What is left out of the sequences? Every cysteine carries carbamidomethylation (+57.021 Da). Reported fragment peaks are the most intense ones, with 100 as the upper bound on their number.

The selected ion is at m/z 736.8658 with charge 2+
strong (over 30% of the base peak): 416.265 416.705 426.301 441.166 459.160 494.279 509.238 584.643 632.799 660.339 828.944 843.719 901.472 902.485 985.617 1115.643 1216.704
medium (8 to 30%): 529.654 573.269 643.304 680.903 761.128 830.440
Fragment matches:
416.27 → y4
660.34 → y6
441.17 → b4-H2O
901.47 → y9
643.30 → b6
830.44 → y8
Suggested sequence: (ac)-ADETLAGLDEGALR (90%)
PTMs: acetylation on the N-terminus; Formula: C61H101N17O25; Calculated mass: 1471.7155 Da; Matched intensity: 25%; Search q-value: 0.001; Neutral mass: 1471.717 Da

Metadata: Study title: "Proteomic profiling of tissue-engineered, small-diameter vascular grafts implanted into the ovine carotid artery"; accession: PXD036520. Derived from Ovis aries. Peptides were produced with trypsin as the protease. For these measurements the instrument was timsTOF Pro.